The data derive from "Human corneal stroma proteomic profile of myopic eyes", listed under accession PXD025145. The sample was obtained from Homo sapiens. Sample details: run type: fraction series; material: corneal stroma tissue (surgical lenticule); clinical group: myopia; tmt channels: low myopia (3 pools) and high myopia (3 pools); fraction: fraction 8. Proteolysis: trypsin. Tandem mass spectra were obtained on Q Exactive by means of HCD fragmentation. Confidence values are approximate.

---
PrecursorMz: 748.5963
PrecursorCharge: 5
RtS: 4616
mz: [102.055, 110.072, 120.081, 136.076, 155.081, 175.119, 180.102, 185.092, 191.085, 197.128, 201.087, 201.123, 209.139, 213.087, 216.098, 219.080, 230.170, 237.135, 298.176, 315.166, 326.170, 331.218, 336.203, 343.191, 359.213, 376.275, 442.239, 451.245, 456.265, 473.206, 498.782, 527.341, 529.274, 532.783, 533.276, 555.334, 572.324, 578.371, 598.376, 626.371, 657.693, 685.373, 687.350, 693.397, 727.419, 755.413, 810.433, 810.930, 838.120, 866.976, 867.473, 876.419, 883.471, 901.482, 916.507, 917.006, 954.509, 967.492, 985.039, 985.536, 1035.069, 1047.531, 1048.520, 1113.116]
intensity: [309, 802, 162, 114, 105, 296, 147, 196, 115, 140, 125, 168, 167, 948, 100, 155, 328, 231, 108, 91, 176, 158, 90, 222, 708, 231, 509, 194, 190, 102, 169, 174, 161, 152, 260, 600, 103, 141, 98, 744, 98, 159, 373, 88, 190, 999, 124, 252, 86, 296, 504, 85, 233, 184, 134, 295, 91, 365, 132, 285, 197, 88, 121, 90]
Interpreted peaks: {"175.12": "y1 +R", "529.27": "y4 +PQE", "685.37": "y5 +R", "343.19": "y5++", "533.28": "y9++", "810.93": "y14++", "867.47": "y15++ +I", "917.01": "y16++ +V", "985.54": "y17++ +H", "1035.07": "y18++ +V", "1113.12": "y20++ +GV", "838.12": "y23+++ +ATN(deam)", "359.21": "b1 +(tmt)-E", "456.27": "b2 +P", "555.33": "b3 +V", "626.37": "b4 +A", "755.41": "b5 +E", "967.49": "b7 +PD", "1047.53": "y9-H2O", "1048.52": "y9-NH3", "331.22": "a1", "527.34": "a3", "598.38": "a4", "727.42": "a5", "185.09": "int PD-CO", "191.09": "int M(ox)A-CO", "197.13": "int PV", "201.09": "int AE", "209.14": "int VH-CO", "213.09": "int PD", "216.10": "int TN", "219.08": "int M(ox)A", "237.14": "int VH", "315.17": "int TNV", "326.17": "int PDI", "336.20": "int VVH", "473.21": "int PDIM(ox)", "102.06": "immonium E", "110.07": "immonium H", "230.17": "tag ion"}
Candidates:
* (tmt)-EPVAEPDIM(ox)ATN(deam)GVVHVITNVLQPPAN(deam)RPQER - 85%
Mods: a TMT 6/10/11-plex tag on the N-terminus, oxidation on M9, deamidation on N12 and deamidation on N27
Elemental formula: C159[13C]4H265N44[15N]O53S
Calculated monoisotopic mass: 3737.9250 Da
Error: +5.4 ppm
Explained intensity: 73%
Backbone bonds with an ion: 17 of 31
Precursor neutral mass: 3737.945 Da